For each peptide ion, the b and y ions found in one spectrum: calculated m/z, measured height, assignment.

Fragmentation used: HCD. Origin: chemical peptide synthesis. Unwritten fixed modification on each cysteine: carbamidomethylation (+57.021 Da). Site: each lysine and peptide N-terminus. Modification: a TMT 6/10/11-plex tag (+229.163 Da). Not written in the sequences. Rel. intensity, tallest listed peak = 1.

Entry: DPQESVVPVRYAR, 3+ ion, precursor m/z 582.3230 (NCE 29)
- 700.886 (1.00) <y12++>
- 345.197 (0.44) <b1>
- 786.383 (0.28) <b5>
- 523.809 (0.23) <y9++>
- 699.351 (0.18) <b4>
- 761.442 (0.18) <y6>
- 175.119 (0.17) <y1>
- 570.308 (0.17) <b3>
- 885.452 (0.16) <b6>
- 381.224 (0.11) <y6++>
- 785.925 (0.07) <b12++>
- 984.520 (0.06) <b7>
- 409.219 (0.05) <y3>
- 430.759 (0.05) <y7++>
- 668.875 (0.05) <b10++>
- 860.510 (0.04) <y7>
- 442.250 (0.03) <b2>
- 588.330 (0.03) <y10++>
- 652.359 (0.03) <y11++>
- 750.406 (0.03) <b11++>
- 480.293 (0.02) <y8++>
- 1046.611 (0.02) <y9>
- 246.156 (0.01) <y2>
- 1175.653 (0.01) <y10>

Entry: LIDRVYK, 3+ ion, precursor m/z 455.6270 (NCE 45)
- 343.254 (1.00) <b1>
- 539.339 (0.84) <y2>
- 376.276 (0.78) <y1>
- 571.365 (0.78) <b3>
- 456.338 (0.42) <b2>
- 638.407 (0.31) <y3>
- 397.758 (0.21) <y4++>
- 364.237 (0.18) <b4++>
- 511.813 (0.05) <y6++>
- 413.771 (0.04) <b5++>

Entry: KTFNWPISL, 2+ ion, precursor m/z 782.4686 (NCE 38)
- 568.337 (1.00) <b5++>
- 475.297 (0.81) <b4++>
- 949.587 (0.39) <b4>
- 673.405 (0.21) <b7++>
- 1135.666 (0.15) <b5>
- 429.271 (0.13) <y4>
- 616.863 (0.11) <b6++>
- 587.428 (0.08) <b1>
- 219.134 (0.07) <y2>
- 716.921 (0.06) <b8++>
- 835.544 (0.05) <b3>
- 615.350 (0.03) <y5>
- 688.476 (0.03) <b2>
- 132.102 (0.02) <y1>
- 332.218 (0.02) <y3>

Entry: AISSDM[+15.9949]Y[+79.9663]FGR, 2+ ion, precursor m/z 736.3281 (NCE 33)
- 703.382 (1.00) <b5>
- 301.207 (0.74) <b1>
- 414.291 (0.60) <b2>
- 175.119 (0.36) <y1>
- 769.274 (0.31) <y5>
- 232.140 (0.21) <y2>
- 501.323 (0.19) <b3>
- 379.209 (0.12) <y3>
- 850.418 (0.11) <b6>
- 1058.365 (0.10) <y8>
- 588.355 (0.09) <b4>
- 1171.449 (0.08) <y9>
- 622.238 (0.07) <y4>
- 1093.447 (0.06) <b7>
- 1297.537 (0.05) <b9>
- 971.333 (0.04) <y7>
- 884.301 (0.02) <y6>
- 1240.516 (0.02) <b8>

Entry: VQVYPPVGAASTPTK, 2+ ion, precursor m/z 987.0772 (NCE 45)
- 457.297 (1.00) <b2>
- 329.239 (0.54) <b1>
- 556.366 (0.26) <b3>
- 574.376 (0.24) <y3>
- 376.276 (0.15) <y1>
- 719.429 (0.08) <b4>
- 477.323 (0.05) <y2>
- 675.424 (0.04) <y4>
- 762.456 (0.02) <y5>
- 833.493 (0.02) <y6>
- 961.552 (0.02) <y8>

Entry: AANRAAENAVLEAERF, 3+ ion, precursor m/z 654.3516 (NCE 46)
- 549.796 (1.00) <b9++>
- 514.278 (0.96) <b8++>
- 599.331 (0.64) <b10++>
- 372.244 (0.50) <b2>
- 301.207 (0.47) <b1>
- 322.187 (0.42) <y2>
- 522.267 (0.37) <y4>
- 457.256 (0.33) <b7++>
- 486.287 (0.29) <b3>
- 764.394 (0.23) <y6>
- 321.698 (0.22) <b4++>
- 655.873 (0.19) <b11++>
- 651.310 (0.17) <y5>
- 166.086 (0.15) <y1>
- 226.119 (0.12) <y3++>
- 720.394 (0.10) <b12++>
- 863.462 (0.09) <y7>
- 1098.585 (0.09) <b9>
- 392.735 (0.08) <b6++>
- 1048.542 (0.08) <y9>
- 934.499 (0.07) <y8>
- 1027.548 (0.06) <b8>
- 642.388 (0.05) <b4>
- 1197.654 (0.05) <b10>
- 1248.622 (0.05) <y11>
- 820.434 (0.04) <b14++>
- 1177.585 (0.04) <y10>
- 1319.659 (0.04) <y12>
- 357.216 (0.02) <b5++>
- 830.924 (0.02) <y15++>

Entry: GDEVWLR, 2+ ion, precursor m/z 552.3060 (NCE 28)
- 175.119 (1.00) <y1>
- 402.219 (0.96) <b2>
- 702.393 (0.69) <y5>
- 816.409 (0.61) <b5>
- 630.330 (0.52) <b4>
- 531.261 (0.49) <b3>
- 929.493 (0.48) <b6>
- 573.351 (0.42) <y4>
- 817.420 (0.27) <y6>
- 288.203 (0.08) <y2>
- 474.282 (0.07) <y3>
- 287.192 (0.06) <b1>
- 409.214 (0.05) <y6++>

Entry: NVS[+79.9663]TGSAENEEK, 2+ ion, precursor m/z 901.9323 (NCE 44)
- 344.213 (1.00) <b1>
- 376.276 (0.41) <y1>
- 443.282 (0.21) <b2>
- 505.318 (0.20) <y2>
- 634.361 (0.10) <y3>
- 748.404 (0.10) <y4>
- 877.446 (0.05) <y5>
- 1092.537 (0.04) <y8>
- 948.484 (0.03) <y6>
- 1035.516 (0.02) <y7>

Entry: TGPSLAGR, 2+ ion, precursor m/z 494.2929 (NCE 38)
- 572.324 (1.00) <b4>
- 175.119 (0.82) <y1>
- 685.408 (0.82) <b5>
- 331.218 (0.66) <b1>
- 813.467 (0.48) <b7>
- 756.445 (0.46) <b6>
- 388.239 (0.36) <b2>
- 600.346 (0.32) <y6>
- 232.140 (0.16) <y2>
- 416.262 (0.14) <y4>
- 303.178 (0.13) <y3>
- 503.294 (0.12) <y5>

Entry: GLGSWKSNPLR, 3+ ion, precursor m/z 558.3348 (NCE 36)
- 644.874 (1.00) <b8++>
- 175.119 (0.97) <y1>
- 544.329 (0.44) <b4>
- 749.943 (0.33) <b10++>
- 587.853 (0.23) <b7++>
- 693.906 (0.20) <y10++>
- 385.256 (0.13) <y3>
- 637.364 (0.13) <y9++>
- 693.401 (0.12) <b9++>
- 287.192 (0.10) <b1>
- 400.276 (0.09) <b2>
- 586.331 (0.08) <y5>
- 457.297 (0.07) <b3>
- 288.203 (0.06) <y2>
- 499.299 (0.04) <y4>
- 608.854 (0.04) <y8++>
- 730.409 (0.04) <b5>
- 472.298 (0.03) <y6++>
- 565.338 (0.03) <y7++>
- 1288.741 (0.02) <b8>
- 1129.668 (0.01) <y7>
- 1273.721 (0.01) <y9>

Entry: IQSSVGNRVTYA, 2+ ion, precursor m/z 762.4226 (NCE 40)
- 343.254 (1.00) <b1>
- 645.377 (0.81) <b4>
- 471.313 (0.54) <b2>
- 744.445 (0.50) <b5>
- 1181.591 (0.45) <y11>
- 536.309 (0.38) <b8++>
- 558.345 (0.35) <b3>
- 801.467 (0.31) <b6>
- 1053.532 (0.29) <y10>
- 253.118 (0.25) <y2>
- 915.510 (0.23) <b7>
- 966.500 (0.16) <y9>
- 780.400 (0.15) <y7>
- 609.336 (0.11) <y5>
- 879.468 (0.10) <y8>
- 636.367 (0.07) <b10++>
- 717.899 (0.05) <b11++>
- 723.378 (0.05) <y6>
- 585.843 (0.04) <b9++>
- 354.166 (0.03) <y3>